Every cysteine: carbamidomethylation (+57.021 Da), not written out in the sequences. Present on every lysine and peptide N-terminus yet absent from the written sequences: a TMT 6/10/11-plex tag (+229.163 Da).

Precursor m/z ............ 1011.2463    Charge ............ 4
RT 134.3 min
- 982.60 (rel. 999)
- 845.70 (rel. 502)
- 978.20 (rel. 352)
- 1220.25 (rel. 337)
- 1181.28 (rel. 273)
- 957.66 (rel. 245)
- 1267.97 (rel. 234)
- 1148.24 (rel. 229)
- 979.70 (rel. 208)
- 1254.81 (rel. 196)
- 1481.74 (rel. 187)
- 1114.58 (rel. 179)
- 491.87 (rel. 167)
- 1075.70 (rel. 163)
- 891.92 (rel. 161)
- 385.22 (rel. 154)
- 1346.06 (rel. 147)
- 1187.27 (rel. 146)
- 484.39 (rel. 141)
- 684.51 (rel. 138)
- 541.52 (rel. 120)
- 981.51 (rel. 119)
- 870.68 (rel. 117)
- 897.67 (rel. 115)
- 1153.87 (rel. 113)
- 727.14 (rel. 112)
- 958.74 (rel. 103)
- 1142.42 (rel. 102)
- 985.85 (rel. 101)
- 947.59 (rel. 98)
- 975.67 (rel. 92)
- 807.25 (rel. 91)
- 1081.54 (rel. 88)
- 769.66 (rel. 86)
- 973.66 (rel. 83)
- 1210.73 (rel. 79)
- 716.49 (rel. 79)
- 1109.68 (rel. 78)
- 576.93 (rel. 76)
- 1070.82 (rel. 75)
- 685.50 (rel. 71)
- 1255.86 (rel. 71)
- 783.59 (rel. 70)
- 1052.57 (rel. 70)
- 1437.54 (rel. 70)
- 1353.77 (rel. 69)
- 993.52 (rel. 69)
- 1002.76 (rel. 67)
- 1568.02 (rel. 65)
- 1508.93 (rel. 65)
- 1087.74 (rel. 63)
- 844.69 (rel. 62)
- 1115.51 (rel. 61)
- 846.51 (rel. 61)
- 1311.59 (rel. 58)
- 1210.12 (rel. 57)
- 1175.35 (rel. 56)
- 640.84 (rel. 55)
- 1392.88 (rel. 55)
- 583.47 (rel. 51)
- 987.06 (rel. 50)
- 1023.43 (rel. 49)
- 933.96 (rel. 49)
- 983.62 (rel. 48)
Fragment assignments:
385.22 y3 +PLR
484.39 y4 +V
583.47 y5 +V
684.51 y6 +T
783.59 y7 +V
870.68 y8 +S
957.66 y9 +S
1070.82 y10 +L
1254.81 y12 +PS
1508.93 y14 +SS[Phospho]
1109.68 y31 3+
716.49 b5
982.60 b7 +EH
491.87 b7 2+
1081.54 b8 +V
541.52 b8 2+
576.93 b9 2+ +A
640.84 b10 2+ +Q
727.14 b12 2+ +GD
933.96 b16 2+
1002.76 b17 2+ +H
1267.97 b22 2+
845.70 b22 3+
1220.25 b33 3+
1346.06 b24-H3PO4 2+
1187.27 b32 3+ or b33-H3PO4 3+
685.50 y6 isotope
958.74 y9 isotope
983.62 b7 isotope
1255.86 y12 isotope
Peptide candidates: {"NTAAEEHVAQGDATLEHSTNLDSS[Phospho]PSLSSVTVVPLR": "likely, 80%", "NTAAEEHVAQGDATLEHSTNLDS[Phospho]SPSLSSVTVVPLR": "long shot, 10%"}
Too few site-determining ions to place the modification firmly.
Taxon: Homo sapiens

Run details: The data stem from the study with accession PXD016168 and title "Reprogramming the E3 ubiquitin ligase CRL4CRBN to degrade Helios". Sample organism: Homo sapiens. The sample: run type: fraction series; strain: Jurkat; material: cells; health: T-cell acute lymphoblastic leukemia cell line; time: 4 hours; tmt channels: vehicle (DMSO) x3, ALV1 1 µM, ALV2 1 µM; fraction: 12. Proteolysis was carried out with trypsin. The measurements used Orbitrap Fusion Lumos as the mass spectrometer and CID for fragmentation. MS2 resolution: low (0.5 m/z tolerance).